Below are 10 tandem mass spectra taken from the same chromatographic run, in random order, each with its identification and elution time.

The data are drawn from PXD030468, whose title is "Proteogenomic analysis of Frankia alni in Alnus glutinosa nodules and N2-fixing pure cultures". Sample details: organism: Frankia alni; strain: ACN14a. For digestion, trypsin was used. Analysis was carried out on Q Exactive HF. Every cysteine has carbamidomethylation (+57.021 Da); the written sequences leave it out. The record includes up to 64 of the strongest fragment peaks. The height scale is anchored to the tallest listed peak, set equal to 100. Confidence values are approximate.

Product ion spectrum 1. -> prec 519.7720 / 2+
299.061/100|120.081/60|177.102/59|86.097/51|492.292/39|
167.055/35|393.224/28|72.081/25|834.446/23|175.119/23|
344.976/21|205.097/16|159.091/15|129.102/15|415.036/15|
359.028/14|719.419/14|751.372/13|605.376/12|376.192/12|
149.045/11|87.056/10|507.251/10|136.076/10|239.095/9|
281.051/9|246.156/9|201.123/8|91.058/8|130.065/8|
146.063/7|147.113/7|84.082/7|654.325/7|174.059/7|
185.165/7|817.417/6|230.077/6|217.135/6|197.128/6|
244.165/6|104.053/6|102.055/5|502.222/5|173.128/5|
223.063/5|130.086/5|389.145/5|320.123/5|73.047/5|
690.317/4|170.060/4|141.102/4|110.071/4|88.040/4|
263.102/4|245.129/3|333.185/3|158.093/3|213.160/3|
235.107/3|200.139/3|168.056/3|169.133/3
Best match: GFDNLVFAR (confident)
Interpreted peaks: 72.08 immonium V | 86.10 immonium L/I | 87.06 immonium N | 88.04 immonium D | 120.08 immonium F | 158.09 y1-NH3 | 175.12 y1 | 177.10 a2 | 185.17 internal LV-CO | 205.10 b2 | 213.16 internal LV | 230.08 internal DN | 235.11 internal FD-CO | 246.16 y2 | 263.10 internal FD | 320.12 b3 | 393.22 y3 | 492.29 y4 | 605.38 y5 | 719.42 y6 | 817.42 y7-NH3 | 834.45 y7
Eluted at 52.6 min

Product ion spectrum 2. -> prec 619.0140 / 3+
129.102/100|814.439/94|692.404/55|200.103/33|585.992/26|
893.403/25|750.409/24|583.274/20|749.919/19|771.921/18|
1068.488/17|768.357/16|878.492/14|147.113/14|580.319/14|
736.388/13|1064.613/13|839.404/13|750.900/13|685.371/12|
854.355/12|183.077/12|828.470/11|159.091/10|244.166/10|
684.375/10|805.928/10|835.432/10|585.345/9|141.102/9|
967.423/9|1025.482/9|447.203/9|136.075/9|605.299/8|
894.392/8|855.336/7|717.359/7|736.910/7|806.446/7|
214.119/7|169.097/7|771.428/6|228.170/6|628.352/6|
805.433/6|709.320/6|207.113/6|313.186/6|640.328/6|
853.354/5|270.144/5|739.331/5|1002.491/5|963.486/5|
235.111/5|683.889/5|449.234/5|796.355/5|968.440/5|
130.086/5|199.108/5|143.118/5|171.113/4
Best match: VKEDVRPIFWANRPK (confident)
Interpreted peaks: 129.10 y1-H2O | 130.09 y1-NH3 | 147.11 y1 | 159.09 immonium W | 228.17 b2 | 244.17 y2 | 585.35 y5 | 585.99 y14 3+ | 683.89 y11-NH3 2+ | 692.40 y11 2+ | 749.92 y12 2+ | 771.43 y6 | 805.43 y13-H2O 2+ | 805.93 y13-NH3 2+ | 806.45 b13 2+ | 814.44 y13 2+ | 878.49 y14 2+
Eluted at 30.6 min

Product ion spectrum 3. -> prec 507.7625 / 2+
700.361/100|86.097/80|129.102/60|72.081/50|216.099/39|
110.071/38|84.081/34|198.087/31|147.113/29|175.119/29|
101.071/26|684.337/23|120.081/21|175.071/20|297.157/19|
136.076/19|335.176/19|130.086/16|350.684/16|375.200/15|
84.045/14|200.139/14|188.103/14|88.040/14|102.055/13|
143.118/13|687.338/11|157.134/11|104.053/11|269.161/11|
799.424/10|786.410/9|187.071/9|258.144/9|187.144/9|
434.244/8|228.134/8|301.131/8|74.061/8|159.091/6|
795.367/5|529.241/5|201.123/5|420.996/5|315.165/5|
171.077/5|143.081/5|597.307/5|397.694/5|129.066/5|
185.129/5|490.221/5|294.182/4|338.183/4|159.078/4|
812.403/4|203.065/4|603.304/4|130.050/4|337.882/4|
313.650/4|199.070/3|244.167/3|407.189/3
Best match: NTVPLDAER (confident)
Interpreted peaks: 72.08 immonium V | 74.06 immonium T | 84.05 immonium E-H2O | 86.10 immonium L/I | 88.04 immonium D | 102.06 immonium E | 159.08 internal DA-CO | 175.12 y1 | 187.07 internal DA | 188.10 a2 | 198.09 b2-H2O | 199.07 b2-NH3 | 201.12 internal TV | 216.10 b2 | 297.16 b3-H2O | 315.17 b3 | 350.68 y6 2+ | 375.20 y3 | 490.22 y4 | 603.30 y5 | 700.36 y6 | 799.42 y7
Eluted at 24.3 min

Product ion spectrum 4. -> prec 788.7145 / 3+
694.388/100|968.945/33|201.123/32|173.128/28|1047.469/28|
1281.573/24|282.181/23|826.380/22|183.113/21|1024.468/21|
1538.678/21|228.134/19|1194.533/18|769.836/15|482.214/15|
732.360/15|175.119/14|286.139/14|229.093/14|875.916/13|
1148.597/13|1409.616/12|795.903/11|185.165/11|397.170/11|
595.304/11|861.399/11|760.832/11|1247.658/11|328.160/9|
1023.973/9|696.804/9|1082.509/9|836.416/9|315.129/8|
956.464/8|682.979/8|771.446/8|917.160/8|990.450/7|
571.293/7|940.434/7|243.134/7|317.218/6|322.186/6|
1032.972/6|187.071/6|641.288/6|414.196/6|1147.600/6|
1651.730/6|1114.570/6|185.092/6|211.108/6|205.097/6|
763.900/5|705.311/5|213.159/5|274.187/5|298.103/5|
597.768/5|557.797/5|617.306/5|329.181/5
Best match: VTVQGEVIEQSFGEEHLCFR (confident)
Interpreted peaks: 173.13 a2 | 175.12 y1 | 183.11 b2-H2O | 185.17 internal VI-CO | 187.07 internal GE | 201.12 b2 | 205.10 internal FG | 213.16 internal VI | 228.13 internal VQ | 243.13 internal IE | 282.18 b3-H2O | 286.14 internal GEV | 315.13 internal QGE | 322.19 y2 | 329.18 internal TVQ | 414.20 internal VQGE | 482.21 y3 | 595.30 y4 | 597.77 y9 2+ | 641.29 y10 2+ | 696.80 y11-NH3 2+ | 705.31 y11 2+ | 732.36 y5 | 760.83 y12-H2O 2+ | 769.84 y12 2+ | 826.38 y13 2+ | 861.40 y6 | 875.92 y14 2+ | 940.43 y15 2+ | 968.95 y16 2+ | 990.45 y7 | 1023.97 y17-H2O 2+ | 1024.47 y17-NH3 2+ | 1032.97 y17 2+ | 1047.47 y8 | 1082.51 y18 2+ | 1194.53 y9 | 1281.57 y10 | 1409.62 y11 | 1538.68 y12 | 1651.73 y13
Eluted at 54.0 min

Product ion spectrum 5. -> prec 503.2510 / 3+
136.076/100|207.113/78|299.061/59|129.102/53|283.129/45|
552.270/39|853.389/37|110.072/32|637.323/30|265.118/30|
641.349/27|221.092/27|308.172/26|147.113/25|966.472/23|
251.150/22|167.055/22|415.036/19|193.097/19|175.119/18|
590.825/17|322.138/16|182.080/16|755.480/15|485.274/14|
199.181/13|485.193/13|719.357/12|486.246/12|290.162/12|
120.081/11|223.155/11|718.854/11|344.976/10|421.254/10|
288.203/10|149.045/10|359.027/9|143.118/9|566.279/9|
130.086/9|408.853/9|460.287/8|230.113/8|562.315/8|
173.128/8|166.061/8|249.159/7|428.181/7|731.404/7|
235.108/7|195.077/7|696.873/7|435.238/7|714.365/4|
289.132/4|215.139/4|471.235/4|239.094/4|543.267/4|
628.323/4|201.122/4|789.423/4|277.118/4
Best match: AYGIHLGTEMCKK (confident)
Interpreted peaks: 110.07 immonium H | 129.10 y1-H2O | 130.09 y1-NH3 | 136.08 immonium Y | 147.11 y1 | 207.11 a2 | 235.11 b2 | 308.17 internal GIH | 421.25 internal GIHL | 435.24 y3 | 471.24 internal YGIH | 543.27 y9-H2O 2+ | 552.27 y9 2+ | 566.28 y4 | 628.32 y11-H2O 2+ | 637.32 y11 2+ | 718.85 y12 2+ | 719.36 y12 2+ 13C | 853.39 y7 | 966.47 y8
Eluted at 26.4 min

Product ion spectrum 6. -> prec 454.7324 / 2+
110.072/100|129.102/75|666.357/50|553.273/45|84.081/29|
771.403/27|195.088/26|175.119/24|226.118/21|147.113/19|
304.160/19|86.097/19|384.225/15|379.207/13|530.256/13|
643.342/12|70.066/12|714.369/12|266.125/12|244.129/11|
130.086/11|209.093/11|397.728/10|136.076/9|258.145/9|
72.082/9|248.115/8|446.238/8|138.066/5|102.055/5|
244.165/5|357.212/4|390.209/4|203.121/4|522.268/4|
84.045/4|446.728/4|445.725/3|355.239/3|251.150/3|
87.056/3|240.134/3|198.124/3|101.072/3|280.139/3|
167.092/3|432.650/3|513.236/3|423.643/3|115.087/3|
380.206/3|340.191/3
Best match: HGALPEER (confident)
Interpreted peaks: 70.07 immonium P | 84.05 immonium E-H2O | 86.10 immonium L/I | 102.06 immonium E | 110.07 immonium H | 167.09 a2 | 175.12 y1 | 195.09 b2 | 248.12 b3-H2O | 266.13 b3 | 304.16 y2 | 379.21 b4 | 445.73 prec-H2O 2+ | 513.24 y4-NH3 | 530.26 y4 | 643.34 y5 | 714.37 y6 | 771.40 y7
Eluted at 11.2 min

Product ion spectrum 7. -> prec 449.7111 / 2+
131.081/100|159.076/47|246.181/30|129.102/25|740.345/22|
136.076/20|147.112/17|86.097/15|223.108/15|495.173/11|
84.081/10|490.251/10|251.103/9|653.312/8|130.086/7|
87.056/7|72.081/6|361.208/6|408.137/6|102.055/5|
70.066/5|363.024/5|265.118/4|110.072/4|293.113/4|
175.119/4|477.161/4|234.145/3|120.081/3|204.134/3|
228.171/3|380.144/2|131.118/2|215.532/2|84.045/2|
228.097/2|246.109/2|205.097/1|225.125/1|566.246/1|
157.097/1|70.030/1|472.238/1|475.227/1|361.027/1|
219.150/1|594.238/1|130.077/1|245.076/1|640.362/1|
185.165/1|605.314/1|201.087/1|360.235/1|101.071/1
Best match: SASYEDVK (confident)
Interpreted peaks: 72.08 immonium V | 84.05 immonium E-H2O | 84.08 immonium K-NH3 | 102.06 immonium E | 129.10 y1-H2O | 130.09 y1-NH3 | 131.08 a2 | 136.08 immonium Y | 147.11 y1 | 159.08 b2 | 223.11 internal SY-CO | 228.10 b3-H2O | 228.17 y2-H2O | 245.08 internal ED | 246.11 b3 | 246.18 y2 | 251.10 internal SY | 265.12 internal YE-CO | 293.11 internal YE | 361.21 y3 | 380.14 internal SYE | 408.14 internal YED | 472.24 y4-H2O | 490.25 y4 | 495.17 internal SYED | 653.31 y5 | 740.35 y6
Eluted at 14.9 min

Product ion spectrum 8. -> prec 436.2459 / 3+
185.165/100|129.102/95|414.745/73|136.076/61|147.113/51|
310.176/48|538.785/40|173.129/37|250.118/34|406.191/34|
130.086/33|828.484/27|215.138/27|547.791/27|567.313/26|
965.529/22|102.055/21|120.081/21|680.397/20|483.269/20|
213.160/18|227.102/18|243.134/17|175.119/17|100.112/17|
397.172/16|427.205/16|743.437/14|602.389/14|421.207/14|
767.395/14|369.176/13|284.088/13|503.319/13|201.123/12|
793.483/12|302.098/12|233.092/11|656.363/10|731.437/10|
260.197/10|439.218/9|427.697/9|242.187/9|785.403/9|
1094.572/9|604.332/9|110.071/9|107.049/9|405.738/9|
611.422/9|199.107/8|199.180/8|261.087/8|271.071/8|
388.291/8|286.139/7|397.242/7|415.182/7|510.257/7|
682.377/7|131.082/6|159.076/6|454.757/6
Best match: VIEGDLLKEYK (confident)
Interpreted peaks: 102.06 immonium E | 129.10 y1-H2O | 130.09 y1-NH3 | 136.08 immonium Y | 147.11 y1 | 185.17 a2 | 213.16 b2 | 215.14 internal IE-CO | 242.19 internal LK | 243.13 internal IE | 284.09 internal EGD-H2O | 286.14 internal GDL | 302.10 internal EGD | 310.18 y2 | 397.24 y6 2+ | 415.18 internal IEGD | 421.21 y3-H2O | 439.22 y3 | 454.76 y7 2+ | 483.27 y8 2+ | 538.79 y9-H2O 2+ | 547.79 y9 2+ | 567.31 y4 | 604.33 y10 2+ | 680.40 y5 | 793.48 y6 | 965.53 y8 | 1094.57 y9
Eluted at 37.8 min

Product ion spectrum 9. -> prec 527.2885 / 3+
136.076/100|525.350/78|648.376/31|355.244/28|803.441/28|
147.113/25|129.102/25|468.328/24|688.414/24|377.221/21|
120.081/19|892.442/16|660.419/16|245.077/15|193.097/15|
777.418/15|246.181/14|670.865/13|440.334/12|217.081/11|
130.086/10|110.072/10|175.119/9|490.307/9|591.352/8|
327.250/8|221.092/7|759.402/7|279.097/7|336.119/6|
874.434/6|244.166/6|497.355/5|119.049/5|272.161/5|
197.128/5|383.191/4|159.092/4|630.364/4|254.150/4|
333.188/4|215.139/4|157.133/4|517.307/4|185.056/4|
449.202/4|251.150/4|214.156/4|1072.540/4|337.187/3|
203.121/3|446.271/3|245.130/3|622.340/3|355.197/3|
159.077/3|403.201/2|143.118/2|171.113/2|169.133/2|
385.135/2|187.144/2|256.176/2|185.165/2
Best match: RVVIGYDEGTIMVK (confident)
Interpreted peaks: 120.08 b2-NH3 2+ | 129.10 y1-H2O | 130.09 y1-NH3 | 136.08 immonium Y | 143.12 internal IG-CO | 147.11 y1 | 159.08 internal GT | 171.11 internal IG | 187.14 internal TI-CO | 193.10 internal GY-CO | 197.13 internal TI-H2O | 215.14 internal TI | 217.08 internal DE-CO | 221.09 internal GY | 245.08 internal DE | 245.13 internal IM | 246.18 y2 | 254.15 internal GTI-H2O | 256.18 b2 | 272.16 internal GTI | 279.10 internal YD | 327.25 a3 | 336.12 internal GYD | 355.24 b3 | 377.22 y3 | 403.20 internal GTIM | 440.33 a4 | 449.20 internal IGYD | 468.33 b4 | 490.31 y4 | 497.36 a5 | 525.35 b5 | 591.35 y5 | 630.36 y6-H2O | 648.38 y6 | 660.42 a6 | 688.41 b6 | 759.40 y7-H2O | 777.42 y7 | 803.44 b7 | 874.43 y8-H2O | 892.44 y8 | 1072.54 b10-H2O
Eluted at 41.5 min

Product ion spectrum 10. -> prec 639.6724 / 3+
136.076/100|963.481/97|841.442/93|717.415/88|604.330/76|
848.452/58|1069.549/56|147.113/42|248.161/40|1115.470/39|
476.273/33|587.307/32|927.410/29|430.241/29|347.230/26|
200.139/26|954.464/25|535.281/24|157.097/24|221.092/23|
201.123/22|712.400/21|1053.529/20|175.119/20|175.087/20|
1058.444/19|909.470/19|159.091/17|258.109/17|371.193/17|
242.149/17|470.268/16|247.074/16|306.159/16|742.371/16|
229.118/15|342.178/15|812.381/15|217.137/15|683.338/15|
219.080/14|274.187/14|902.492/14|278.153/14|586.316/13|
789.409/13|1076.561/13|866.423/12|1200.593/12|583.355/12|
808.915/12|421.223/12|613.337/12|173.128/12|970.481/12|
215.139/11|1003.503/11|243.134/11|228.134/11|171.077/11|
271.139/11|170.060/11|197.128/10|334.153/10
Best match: VGNAKLEEIDMLQEVTK (confident)
Interpreted peaks: 147.11 y1 | 157.10 b2 | 173.13 internal VT-CO | 200.14 internal AK | 201.12 internal VT | 215.14 internal LE-CO | 219.08 internal DM-CO | 229.12 internal ID | 242.15 internal LQ | 243.13 internal LE | 247.07 internal DM | 248.16 y2 | 258.11 internal QE | 271.14 b3 | 342.18 b4 | 347.23 y3 | 371.19 internal LQE | 421.22 b8 2+ | 470.27 b5 | 476.27 y4 | 535.28 b10 2+ | 583.36 b6 | 586.32 y5-H2O | 587.31 y5-NH3 | 604.33 y5 | 712.40 b7 | 717.42 y6 | 841.44 b8 | 848.45 y7 | 909.47 y16 2+ | 963.48 y8 | 1069.55 b10 | 1076.56 y9 | 1200.59 b11
Eluted at 49.8 min